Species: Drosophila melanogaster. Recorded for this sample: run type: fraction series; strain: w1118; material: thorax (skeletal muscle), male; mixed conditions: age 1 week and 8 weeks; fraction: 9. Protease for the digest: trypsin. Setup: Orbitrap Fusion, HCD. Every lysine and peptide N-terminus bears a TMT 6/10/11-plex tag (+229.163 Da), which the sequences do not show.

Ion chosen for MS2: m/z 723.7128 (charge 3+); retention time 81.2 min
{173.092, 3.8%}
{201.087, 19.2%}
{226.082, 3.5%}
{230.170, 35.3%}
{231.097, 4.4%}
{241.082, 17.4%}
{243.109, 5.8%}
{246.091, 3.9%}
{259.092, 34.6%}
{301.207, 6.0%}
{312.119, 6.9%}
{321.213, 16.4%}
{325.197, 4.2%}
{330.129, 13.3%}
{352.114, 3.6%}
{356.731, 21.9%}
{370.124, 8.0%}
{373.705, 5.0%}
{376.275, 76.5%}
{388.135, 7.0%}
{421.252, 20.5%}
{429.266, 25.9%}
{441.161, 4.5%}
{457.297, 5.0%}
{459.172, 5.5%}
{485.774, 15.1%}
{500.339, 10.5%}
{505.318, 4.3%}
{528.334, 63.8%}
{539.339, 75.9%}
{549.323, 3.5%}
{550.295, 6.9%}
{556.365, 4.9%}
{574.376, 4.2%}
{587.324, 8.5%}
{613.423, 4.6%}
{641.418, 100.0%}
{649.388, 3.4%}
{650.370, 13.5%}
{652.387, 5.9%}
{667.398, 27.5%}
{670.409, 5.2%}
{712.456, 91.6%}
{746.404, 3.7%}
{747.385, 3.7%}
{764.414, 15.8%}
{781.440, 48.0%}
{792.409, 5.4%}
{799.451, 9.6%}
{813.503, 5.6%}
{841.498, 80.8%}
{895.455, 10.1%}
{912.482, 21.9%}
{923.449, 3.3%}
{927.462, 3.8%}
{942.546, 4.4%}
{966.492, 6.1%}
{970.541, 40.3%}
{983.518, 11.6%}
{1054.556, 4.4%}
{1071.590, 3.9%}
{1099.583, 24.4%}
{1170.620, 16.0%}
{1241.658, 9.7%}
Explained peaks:
* 173.092 = AE-28 internal
* 201.087 = AE internal
* 230.170 = intact tag
* 231.097 = EE-28 internal
* 241.082 = EE-18 internal
* 243.109 = NQ internal
* 259.092 = EE internal
* 301.207 = b1
* 312.119 = AEE-18 internal
* 330.129 = AEE internal
* 370.124 = EEE-18 internal
* 376.275 = y1
* 388.135 = EEE internal
* 429.266 = b2
* 459.172 = AEEE internal
* 500.339 = a3
* 528.334 = b3
* 539.339 = y2
* 613.423 = a4
* 641.418 = b4
* 649.388 = y3-18
* 650.370 = y3-17
* 667.398 = y3
* 712.456 = b5
* 764.414 = y4-17
* 781.440 = y4
* 813.503 = a6
* 841.498 = b6
* 942.546 = a7
* 970.541 = b7
* 1071.590 = a8
* 1099.583 = b8
* 1170.620 = b9
* 1241.658 = b10
Proposed peptide: AQVLAEEEAAM[+15.9949]NQYK
P(correct): 99%
Modifications: oxidation on M11; Chemical formula: C88[13C]8H155N21[15N]2O31S; Precursor mass error: -1.1 ppm; Share of listed intensity explained: 80%; Bonds covered: 14 of 14; Observed mass: 2168.117 Da; Residues the ladder does not order: none